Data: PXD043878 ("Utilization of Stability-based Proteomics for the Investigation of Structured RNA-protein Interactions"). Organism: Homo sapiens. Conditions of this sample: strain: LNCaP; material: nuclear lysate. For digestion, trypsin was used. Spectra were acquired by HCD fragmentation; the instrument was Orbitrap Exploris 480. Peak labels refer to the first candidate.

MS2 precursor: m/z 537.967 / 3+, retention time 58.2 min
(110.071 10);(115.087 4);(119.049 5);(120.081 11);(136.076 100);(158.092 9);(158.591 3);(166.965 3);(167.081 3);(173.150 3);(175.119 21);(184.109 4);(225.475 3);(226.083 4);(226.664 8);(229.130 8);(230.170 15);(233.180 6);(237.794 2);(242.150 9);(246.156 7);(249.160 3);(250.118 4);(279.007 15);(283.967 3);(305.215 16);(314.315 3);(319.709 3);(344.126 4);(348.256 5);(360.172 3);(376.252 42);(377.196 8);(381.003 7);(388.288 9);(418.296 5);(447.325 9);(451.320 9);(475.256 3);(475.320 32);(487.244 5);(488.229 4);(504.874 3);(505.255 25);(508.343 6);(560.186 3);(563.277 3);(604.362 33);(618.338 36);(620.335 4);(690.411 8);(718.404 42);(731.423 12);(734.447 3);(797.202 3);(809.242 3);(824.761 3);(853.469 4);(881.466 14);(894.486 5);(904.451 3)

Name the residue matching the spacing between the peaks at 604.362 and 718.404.
The match is asparagine (N): gap 114.042, residue mass 114.043.

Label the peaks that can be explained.
175.119 (y1+ +R), 246.156 (y2+ +A), 377.196 (y3+ +M), 505.255 (y4+ +Q), 618.338 (y5+ +I), 731.423 (y6+ +L), 894.486 (y7+ +Y), 376.252 (b1+ +[TMTpro]-A), 475.320 (b2+ +V), 604.362 (b3+ +E), 718.404 (b4+ +N), 881.466 (b5+ +Y), 158.092 (y1-NH3+), 229.130 (y2-NH3+), 360.172 (y3-NH3+), 487.244 (y4-H2O+), 488.229 (y4-NH3+), 348.256 (a1+), 447.325 (a2+), 690.411 (a4+), 853.469 (a5+), 242.150 (int. IQ), 136.076 (immonium Y), 305.215 (intact tag)

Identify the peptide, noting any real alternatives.
[TMTpro]-AVENYLIQMAR 99%

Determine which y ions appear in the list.
y1, y2, y3, y4, y5, y6 and y7.

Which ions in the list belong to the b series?
b1, b2, b3, b4 and b5.

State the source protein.
Programmed cell death protein 5 (PDCD5, O14737), residues 69 to 79.